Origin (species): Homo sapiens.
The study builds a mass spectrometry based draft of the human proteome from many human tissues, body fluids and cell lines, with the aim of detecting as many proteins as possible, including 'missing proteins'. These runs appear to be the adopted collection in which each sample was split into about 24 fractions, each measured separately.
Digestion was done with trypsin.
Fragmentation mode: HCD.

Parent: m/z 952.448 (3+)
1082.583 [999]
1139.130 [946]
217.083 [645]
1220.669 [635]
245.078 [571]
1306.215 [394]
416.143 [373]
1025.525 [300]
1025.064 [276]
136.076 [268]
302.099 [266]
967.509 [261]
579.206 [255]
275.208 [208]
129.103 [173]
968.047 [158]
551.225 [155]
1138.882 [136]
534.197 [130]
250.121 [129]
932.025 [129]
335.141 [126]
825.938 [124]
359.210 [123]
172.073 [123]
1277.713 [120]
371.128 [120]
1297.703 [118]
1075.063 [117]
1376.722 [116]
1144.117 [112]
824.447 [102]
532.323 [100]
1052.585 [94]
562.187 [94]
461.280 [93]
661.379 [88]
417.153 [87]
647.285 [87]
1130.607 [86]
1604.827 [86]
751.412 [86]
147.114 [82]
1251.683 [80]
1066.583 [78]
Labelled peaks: 147.114 (y1 +K), 275.208 (y2 +K), 461.280 (y4 +GE), 967.509 (y17^2), 245.078 (b2 +DE), 302.099 (b3 +G), 416.143 (b4 +N), 579.206 (b5 +Y), 129.103 (y1-H2O), 562.187 (b5-NH3), 217.083 (a2), 136.076 (imm. Y)
Likeliest peptide: DEGNYLDDALVRQDAQDLYEAGEKK
Conf.: 90%
PTMs: none; Elemental formula: C121H187N33O47; Theoretical neutral mass: 2854.3257 Da; Explained intensity: 33%; Cleavages seen: 8 of 24; Source protein: Annexin A4 (ANXA4, P09525); Position in protein: 161-185; Taxon: Homo sapiens; Order not fixed by the main ion series: D1-E2, L6-D8, A9-A21, G22-E23